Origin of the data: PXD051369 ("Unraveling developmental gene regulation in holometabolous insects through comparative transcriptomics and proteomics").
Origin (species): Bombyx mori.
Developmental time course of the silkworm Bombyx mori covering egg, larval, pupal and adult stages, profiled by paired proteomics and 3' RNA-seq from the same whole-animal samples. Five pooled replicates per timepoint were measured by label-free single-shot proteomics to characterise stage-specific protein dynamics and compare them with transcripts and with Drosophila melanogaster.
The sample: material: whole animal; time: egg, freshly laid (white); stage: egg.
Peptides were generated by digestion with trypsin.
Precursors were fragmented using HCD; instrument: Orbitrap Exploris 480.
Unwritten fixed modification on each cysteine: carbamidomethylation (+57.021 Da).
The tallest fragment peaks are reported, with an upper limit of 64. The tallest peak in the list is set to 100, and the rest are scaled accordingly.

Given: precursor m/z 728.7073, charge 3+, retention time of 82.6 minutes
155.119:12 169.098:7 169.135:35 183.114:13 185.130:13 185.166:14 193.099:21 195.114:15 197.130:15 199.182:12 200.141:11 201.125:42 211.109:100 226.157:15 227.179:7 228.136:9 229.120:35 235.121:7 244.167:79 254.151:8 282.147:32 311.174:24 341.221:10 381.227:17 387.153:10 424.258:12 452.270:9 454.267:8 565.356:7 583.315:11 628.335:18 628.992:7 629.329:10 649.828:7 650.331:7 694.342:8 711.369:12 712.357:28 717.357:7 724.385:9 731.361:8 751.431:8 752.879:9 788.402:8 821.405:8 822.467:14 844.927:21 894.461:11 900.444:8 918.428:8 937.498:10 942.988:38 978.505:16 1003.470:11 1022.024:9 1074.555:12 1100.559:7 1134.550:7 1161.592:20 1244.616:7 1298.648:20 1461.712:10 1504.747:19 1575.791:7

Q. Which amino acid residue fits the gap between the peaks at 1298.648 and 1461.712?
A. Between the peaks lies a gap of 163.064, matching tyrosine (Y), for which the residue mass is 163.063.

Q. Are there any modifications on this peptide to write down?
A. Yes. Mods: acetylation on the N-terminus.

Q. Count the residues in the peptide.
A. 19 amino acid residues.

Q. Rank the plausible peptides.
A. [+42.0106]-VSAPVNLYHSHDAWLAHPK
Assignment confidence: 0.85

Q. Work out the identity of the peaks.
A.
  244.167 y2
  381.227 y3
  452.270 y4
  565.356 y5
  751.431 y6
  822.467 y7
  937.498 y8
  1074.555 y9
  1161.592 y10
  1298.648 y11
  649.828 y11^2+
  1461.712 y12
  731.361 y12^2+
  844.927 y14^2+
  894.461 y15^2+
  942.988 y16^2+
  628.992 y16^3+
  978.505 y17^2+
  1022.024 y18^2+
  229.120 b2
  717.357 b13^2+
  226.157 y2-18
  211.109 b2-18
  282.147 b3-18
  201.125 a2
  169.098 int. AP
  169.135 int. PV-28
  185.130 int. LA
  197.130 int. PV
  200.141 int. NL-28
  228.136 int. NL
  235.121 int. HP
  311.174 int. PVN
  424.258 int. PVNL
  724.385 int. PVNLYH
  629.329 y16^3+ isotope
  650.331 y11^2+ isotope